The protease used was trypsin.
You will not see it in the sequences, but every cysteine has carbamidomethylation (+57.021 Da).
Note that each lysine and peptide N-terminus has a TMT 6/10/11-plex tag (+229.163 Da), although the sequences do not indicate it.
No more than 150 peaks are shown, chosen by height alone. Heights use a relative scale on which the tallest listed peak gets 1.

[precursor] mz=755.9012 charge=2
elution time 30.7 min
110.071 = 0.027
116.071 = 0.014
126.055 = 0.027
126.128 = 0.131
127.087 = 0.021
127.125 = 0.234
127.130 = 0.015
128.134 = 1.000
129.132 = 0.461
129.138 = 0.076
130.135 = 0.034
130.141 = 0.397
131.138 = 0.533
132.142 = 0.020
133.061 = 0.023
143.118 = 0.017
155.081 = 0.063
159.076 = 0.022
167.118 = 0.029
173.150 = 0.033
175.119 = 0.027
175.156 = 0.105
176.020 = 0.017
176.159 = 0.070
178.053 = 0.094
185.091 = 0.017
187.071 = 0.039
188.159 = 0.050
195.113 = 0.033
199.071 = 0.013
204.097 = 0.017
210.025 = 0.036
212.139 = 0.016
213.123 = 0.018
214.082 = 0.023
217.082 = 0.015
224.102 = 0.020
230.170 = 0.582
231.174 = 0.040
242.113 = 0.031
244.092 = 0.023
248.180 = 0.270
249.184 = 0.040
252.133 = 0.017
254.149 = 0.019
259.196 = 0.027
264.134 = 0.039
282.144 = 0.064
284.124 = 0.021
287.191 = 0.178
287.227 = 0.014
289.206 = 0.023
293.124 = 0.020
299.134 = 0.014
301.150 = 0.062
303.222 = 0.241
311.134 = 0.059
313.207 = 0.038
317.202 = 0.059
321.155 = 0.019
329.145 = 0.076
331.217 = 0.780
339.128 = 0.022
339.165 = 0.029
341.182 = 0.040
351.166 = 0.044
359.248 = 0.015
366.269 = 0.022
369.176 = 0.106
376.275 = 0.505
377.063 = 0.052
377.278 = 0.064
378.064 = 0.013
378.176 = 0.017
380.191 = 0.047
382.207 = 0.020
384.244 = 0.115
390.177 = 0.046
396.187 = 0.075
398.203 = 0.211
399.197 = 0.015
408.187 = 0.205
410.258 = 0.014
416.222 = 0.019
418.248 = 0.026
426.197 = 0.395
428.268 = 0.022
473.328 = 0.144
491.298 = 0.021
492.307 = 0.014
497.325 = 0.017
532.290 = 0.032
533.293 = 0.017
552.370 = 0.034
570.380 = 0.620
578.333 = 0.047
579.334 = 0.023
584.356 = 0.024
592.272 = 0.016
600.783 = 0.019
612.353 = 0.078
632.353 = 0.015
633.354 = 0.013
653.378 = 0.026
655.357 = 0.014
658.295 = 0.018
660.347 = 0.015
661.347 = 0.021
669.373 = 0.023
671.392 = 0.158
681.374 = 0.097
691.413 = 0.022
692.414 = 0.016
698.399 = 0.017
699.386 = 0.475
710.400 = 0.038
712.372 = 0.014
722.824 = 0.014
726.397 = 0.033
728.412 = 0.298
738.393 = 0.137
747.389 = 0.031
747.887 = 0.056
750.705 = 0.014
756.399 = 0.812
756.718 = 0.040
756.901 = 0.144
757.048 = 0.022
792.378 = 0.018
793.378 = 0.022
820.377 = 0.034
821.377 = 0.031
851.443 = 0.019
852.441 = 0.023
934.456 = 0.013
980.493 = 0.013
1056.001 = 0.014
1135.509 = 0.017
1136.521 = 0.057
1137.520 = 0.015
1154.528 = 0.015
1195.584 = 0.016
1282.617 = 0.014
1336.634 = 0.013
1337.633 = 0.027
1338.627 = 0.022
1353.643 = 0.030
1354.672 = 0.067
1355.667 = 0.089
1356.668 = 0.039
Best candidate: STNQCLSDK
Match confidence: probable
Modifications: only the fixed ones; Chemical formula: C56[13C]8H109N15[15N]2O22S; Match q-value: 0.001
Peaks accounted for:
reporter 126.13
reporter 127.13
reporter 127.13
reporter 128.13
reporter 129.13
reporter 129.14
reporter 130.14
reporter 130.14
reporter 131.14
reporter isotope 132.14
cleaved tag 230.17
cleaved tag isotope 231.17
a1 289.21
b1 317.20
y1-NH3 359.25
y1 376.28
y1 isotope 377.28
b2 418.25
y2 491.30
b3 532.29
b3 isotope 533.29
y3 578.33
y3 isotope 579.33
a4 632.35
b4 660.35
y4 691.41
y4 isotope 692.41
p-NH3++ 747.39
p-NH3++ isotope 747.89
a5 792.38
b5 820.38
b5 isotope 821.38
y5 851.44
b8 1135.51